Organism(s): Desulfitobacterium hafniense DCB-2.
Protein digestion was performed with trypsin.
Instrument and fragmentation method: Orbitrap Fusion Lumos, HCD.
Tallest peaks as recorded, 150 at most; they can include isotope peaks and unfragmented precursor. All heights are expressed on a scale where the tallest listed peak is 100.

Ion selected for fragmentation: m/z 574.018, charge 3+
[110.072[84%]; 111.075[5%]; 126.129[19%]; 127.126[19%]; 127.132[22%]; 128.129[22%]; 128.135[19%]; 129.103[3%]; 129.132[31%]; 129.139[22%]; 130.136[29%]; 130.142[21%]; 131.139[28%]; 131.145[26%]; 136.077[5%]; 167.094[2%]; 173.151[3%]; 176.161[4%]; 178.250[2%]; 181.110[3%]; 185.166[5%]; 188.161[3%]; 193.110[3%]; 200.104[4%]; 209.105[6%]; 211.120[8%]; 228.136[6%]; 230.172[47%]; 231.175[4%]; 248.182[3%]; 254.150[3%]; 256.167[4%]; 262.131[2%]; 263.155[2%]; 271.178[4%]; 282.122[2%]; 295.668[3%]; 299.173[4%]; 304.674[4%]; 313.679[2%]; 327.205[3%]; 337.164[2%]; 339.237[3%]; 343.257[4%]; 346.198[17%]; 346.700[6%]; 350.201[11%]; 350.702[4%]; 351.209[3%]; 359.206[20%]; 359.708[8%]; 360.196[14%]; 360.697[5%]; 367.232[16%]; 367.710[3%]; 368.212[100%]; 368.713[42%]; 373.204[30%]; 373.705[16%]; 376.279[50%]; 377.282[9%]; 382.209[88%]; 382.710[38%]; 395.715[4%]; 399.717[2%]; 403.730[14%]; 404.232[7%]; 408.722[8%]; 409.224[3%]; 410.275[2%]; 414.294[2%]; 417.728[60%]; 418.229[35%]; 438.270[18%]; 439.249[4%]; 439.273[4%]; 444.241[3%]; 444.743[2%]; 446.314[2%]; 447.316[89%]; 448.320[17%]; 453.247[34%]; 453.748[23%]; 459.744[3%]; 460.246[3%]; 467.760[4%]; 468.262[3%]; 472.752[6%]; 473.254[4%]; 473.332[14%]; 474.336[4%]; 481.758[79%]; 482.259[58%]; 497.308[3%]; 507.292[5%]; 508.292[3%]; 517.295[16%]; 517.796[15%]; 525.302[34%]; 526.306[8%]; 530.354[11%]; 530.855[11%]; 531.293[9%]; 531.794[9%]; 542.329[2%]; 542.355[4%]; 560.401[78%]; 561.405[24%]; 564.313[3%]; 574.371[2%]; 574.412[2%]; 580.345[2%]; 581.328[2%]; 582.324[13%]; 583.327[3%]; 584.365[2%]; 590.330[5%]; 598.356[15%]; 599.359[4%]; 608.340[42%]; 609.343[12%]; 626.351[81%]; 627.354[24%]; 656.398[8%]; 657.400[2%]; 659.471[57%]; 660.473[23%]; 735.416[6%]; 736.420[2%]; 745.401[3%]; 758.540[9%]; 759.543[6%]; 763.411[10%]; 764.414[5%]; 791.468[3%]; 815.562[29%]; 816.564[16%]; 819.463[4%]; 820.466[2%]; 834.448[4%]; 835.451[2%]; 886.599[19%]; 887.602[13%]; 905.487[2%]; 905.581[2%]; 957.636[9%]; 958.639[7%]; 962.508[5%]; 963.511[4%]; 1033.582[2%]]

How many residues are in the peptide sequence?
13 residues in total.

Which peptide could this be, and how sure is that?
[TMT6plex]-HASTHAAGVVIAK[TMT6plex]
How sure: confident

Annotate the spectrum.
- 376.279: y1+
- 447.316: y2+
- 560.401: y3+
- 659.471: y4+
- 758.540: y5+
- 815.562: y6+
- 886.599: y7+
- 957.636: y8+
- 367.232: b1+
- 438.270: b2+
- 525.302: b3+
- 263.155: b3++
- 626.351: b4+
- 313.679: b4++
- 763.411: b5+
- 382.209: b5++
- 834.448: b6+
- 417.728: b6++
- 905.487: b7+
- 453.247: b7++
- 962.508: b8+
- 481.758: b8++
- 531.293: b9++
- 507.292: b3-H2O+
- 254.150: b3-H2O++
- 608.340: b4-H2O+
- 304.674: b4-H2O++
- 745.401: b5-H2O+
- 373.204: b5-H2O++
- 408.722: b6-H2O++
- 444.241: b7-H2O++
- 472.752: b8-H2O++
- 339.237: a1+
- 410.275: a2+
- 497.308: a3+
- 598.356: a4+
- 735.416: a5+
- 181.110: int. HA-CO
- 200.104: int. AAG
- 209.105: int. HA
- 228.136: int. AGV
- 256.167: int. GVV
- 299.173: int. AAGV
- 327.205: int. AGVV
- 337.164: int. HAAG
- 110.072: imm(H)
- 230.172: whole tag
- 126.129: tag reporter
- 127.126: tag reporter
- 127.132: tag reporter
- 128.129: tag reporter
- 128.135: tag reporter
- 129.132: tag reporter
- 129.139: tag reporter
- 130.136: tag reporter
- 130.142: tag reporter
- 131.139: tag reporter
- 131.145: tag reporter
- 111.075: imm(H) isotope
- 231.175: whole tag isotope
- 373.705: b5-H2O++ isotope
- 377.282: y1+ isotope
- 382.710: b5++ isotope
- 409.224: b6-H2O++ isotope
- 418.229: b6++ isotope
- 439.273: b2+ isotope
- 444.743: b7-H2O++ isotope
- 448.320: y2+ isotope
- 453.748: b7++ isotope
- 473.254: b8-H2O++ isotope
- 482.259: b8++ isotope
- 508.292: b3-H2O+ isotope
- 526.306: b3+ isotope
- 531.794: b9++ isotope
- 561.405: y3+ isotope
- 599.359: a4+ isotope
- 609.343: b4-H2O+ isotope
- 627.354: b4+ isotope
- 660.473: y4+ isotope
- 736.420: a5+ isotope
- 759.543: y5+ isotope
- 764.414: b5+ isotope
- 816.564: y6+ isotope
- 835.451: b6+ isotope
- 887.602: y7+ isotope
- 958.639: y8+ isotope
- 963.511: b8+ isotope

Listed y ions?
y1, y2, y3, y4, y5, y6, y7 and y8.

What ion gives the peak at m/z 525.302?
Assignment for m/z 525.302: b3+, i.e. the first 3 residues (HAS), charge 1+.

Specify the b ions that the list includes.
b1, b2, b3, b4, b5, b6, b7, b8 and b9.